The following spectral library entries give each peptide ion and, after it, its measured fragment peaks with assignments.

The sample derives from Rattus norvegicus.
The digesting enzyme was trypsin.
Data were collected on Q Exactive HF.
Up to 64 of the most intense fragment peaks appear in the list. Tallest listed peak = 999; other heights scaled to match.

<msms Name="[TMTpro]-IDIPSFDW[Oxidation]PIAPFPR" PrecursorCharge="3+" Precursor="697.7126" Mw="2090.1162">
<Mz>120.0807 136.0756 157.0760 157.0971 158.0599 159.0916 167.0814 175.0864 175.1188 183.1491 185.0708 185.0919 211.1440 212.1393 217.1333 235.1076 245.1283 255.1451 263.1025 272.1716 282.1244 282.1812 300.0979 305.2144 314.1497 318.1083 348.2565 390.3034 418.2983 447.1873 451.3199 499.2664 516.2927 531.3103 533.3252 538.3516 570.3026 587.3297 618.4144 631.2526 644.3946 646.4094 649.2614 700.4139 780.4391 797.4664 802.4985 812.4839 828.4792 830.4936 977.5640 981.5314 999.5404 1089.5714 1091.5833 1096.5558 1098.5725 1114.5677 1261.6390 1276.6527 1294.6636 1348.6686 1806.8539 1876.8855</Mz>
<rel>301 17 20 38 22 140 55 89 22 140 22 54 69 23 18 21 17 130 27 65 30 48 17 25 26 26 21 28 76 129 49 42 299 139 621 26 31 290 76 21 93 539 47 222 28 999 18 112 27 117 20 225 102 109 153 17 20 88 26 29 24 40 42 35</rel>
<annotation>"immonium F" "" "" "internal-PS-CO" "" "immonium W" "internal-PS-H2O" "" "y1" "internal-IP-CO" "" "internal-PS" "internal-IP" "" "internal-PF-CO" "internal-SF" "internal-PF" "y2-NH3" "internal-FD" "y2" "" "internal-PIA" "" "tag ion" "" "internal-DW[Oxidation]" "" "a1" "b1" "internal-PSFD" "" "y4-NH3" "y4" "" "b2" "" "y5-NH3" "y5" "a3" "" "" "b3" "internal-PSFDW[Oxidation]" "y6" "y7-NH3" "y7" "a5" "b5-H2O" "" "b5" "b6" "" "y8" "" "" "y9-H2O" "" "y9" "y10" "b8-H2O" "b8" "y11" "" ""</annotation>
</msms>
Conf.: 90%

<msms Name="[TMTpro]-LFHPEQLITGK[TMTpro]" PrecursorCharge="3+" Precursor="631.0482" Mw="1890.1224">
<Mz>110.0712 120.0806 197.1283 199.1076 212.1029 214.1549 227.1025 230.1700 233.1803 235.1187 240.0979 242.1495 244.1289 257.1396 258.1082 283.1399 285.1344 305.1820 305.2141 327.1660 329.7211 337.7192 346.1505 353.1817 355.1610 388.2879 390.3035 418.2982 435.3250 440.2498 451.2182 451.3196 468.2447 508.3411 537.3718 542.2869 547.3060 553.3337 564.3638 565.3665 591.3790 609.3886 674.4307 701.4237 702.4255 722.4726 764.4467 799.4773 835.5566 899.4577 900.5257 928.5206 945.5484 946.5899 963.6152 1028.5837 1034.5938 1056.5790 1092.6569 1141.6689 1169.6635 1189.7111 1254.7505 1737.0094</Mz>
<rel>422 40 25 111 31 39 210 65 43 33 19 33 55 22 27 23 22 18 101 35 18 31 17 15 425 23 79 394 30 60 15 103 127 345 80 24 26 16 22 763 23 672 370 19 999 303 64 47 117 15 255 506 129 33 39 214 29 660 22 52 176 42 15 17</rel>
<annotation>"immonium H" "immonium F" "" "internal-PE-CO" "" "internal-QL-CO" "internal-PE" "" "" "internal-HP" "internal-EQ-H2O" "internal-QL" "" "internal-FH-CO" "internal-EQ" "" "internal-FH" "" "tag ion" "" "" "" "" "" "internal-PEQ" "" "a1" "b1" "" "" "" "y1" "internal-PEQL" "y2" "a2" "" "" "" "" "b2" "y3-H2O" "y3" "a3" "" "b3" "y4" "" "b4" "y5" "" "a5" "b5" "" "y6-NH3" "y6" "a6" "" "b6" "y7" "a7" "b7" "y8" "" ""</annotation>
</msms>
Conf.: 99%

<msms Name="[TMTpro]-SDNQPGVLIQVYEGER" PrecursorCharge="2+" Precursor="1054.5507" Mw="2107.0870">
<Mz>138.0549 175.1188 204.0865 230.1700 233.1801 305.2144 344.1562 361.1828 367.2336 392.2462 490.2254 507.2730 608.3765 621.3160 636.2617 638.3428 653.2888 707.4443 721.3793 749.3745 752.3577 846.4291 863.3897 880.4150 903.4479 974.5229 993.4990 1002.5173 1046.0439 1046.5385 1106.5836 1115.6014 1205.6508 1228.6860 1262.6740 1342.7048 1356.7441 1359.7264 1455.8131 1470.7626 1487.7849 1584.8033 1601.8278 1716.8541 1803.8870 1876.9253 1878.9301 1929.9344 1934.9510 1947.9580 1951.9718 1976.9578 1981.9729 2108.0925</Mz>
<rel>26 54 13 30 17 22 10 74 13 33 16 104 15 75 12 43 42 13 75 233 33 10 14 68 42 27 54 93 58 112 87 75 18 45 43 23 22 402 22 29 43 26 205 36 23 24 20 56 88 273 368 30 12 999</rel>
<annotation>"" "y1" "" "" "" "tag ion" "y3-NH3" "y3" "internal-PGVL" "b1" "y4" "b2" "internal-PGVLIQ" "b3" "y5-NH3" "" "y5" "" "a4" "b4" "y6" "b5" "y7-NH3" "y7" "b6" "a7" "y8" "b7" "parent-NH3++" "parent-NH3++ 13C" "y9" "b8" "y10" "b9" "y11" "y12-NH3" "b10" "y12" "b11" "y13-NH3" "y13" "y14-NH3" "y14" "y15" "" "" "" "" "" "" "" "" "" "parent"</annotation>
</msms>
Conf.: 99%

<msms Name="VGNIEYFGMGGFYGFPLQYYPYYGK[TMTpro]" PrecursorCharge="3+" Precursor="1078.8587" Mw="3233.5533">
<Mz>120.0806 136.0755 183.1489 211.1439 228.1704 230.1700 233.1282 242.1497 247.1074 261.1227 264.1340 271.1399 292.1290 299.1384 305.2141 327.1340 339.2024 356.2289 368.1600 384.2238 388.2877 414.1977 424.1852 451.3196 455.1922 457.2437 474.2709 486.2711 502.2659 507.3385 508.3411 513.2660 615.3136 629.2719 631.3090 637.3344 659.3018 665.3297 670.4023 671.4046 676.3301 702.3594 706.3575 732.3163 760.3102 778.3768 789.3356 799.3231 817.3320 823.3980 834.4674 880.4206 930.5182 931.5197 1011.4617 1094.5840 1125.5038 1257.6473 1272.5724 1474.6384 1492.6552 1595.8448 1611.7346 1639.7236</Mz>
<rel>179 233 120 97 64 24 177 17 19 118 34 59 31 33 22 16 335 38 19 18 16 21 45 85 26 20 42 25 91 19 380 27 21 22 21 39 21 25 21 429 31 19 22 20 19 23 20 28 21 32 161 23 35 999 25 178 27 45 42 17 39 16 29 25</rel>
<annotation>"immonium F" "immonium Y" "internal-PL-CO" "internal-PL" "" "" "internal-YP-CO" "internal-LQ" "" "internal-YP" "internal-QY-CO" "b3" "internal-QY" "internal-YY-CO" "tag ion" "internal-YY" "internal-PLQ" "a4" "internal-YFG" "b4" "" "internal-GNIE" "internal-YYP" "y1" "internal-QYY" "" "" "internal-FPLQ" "internal-PLQY" "" "y2" "b5" "" "" "" "" "b6-NH3" "internal-PLQYY" "" "y3" "b6" "" "" "" "" "" "" "" "" "b7" "y4" "b8" "" "y5" "b9" "y6" "b11" "y7" "b12" "b14-H2O" "b14" "y10" "a15" "b15"</annotation>
</msms>
Conf.: 99%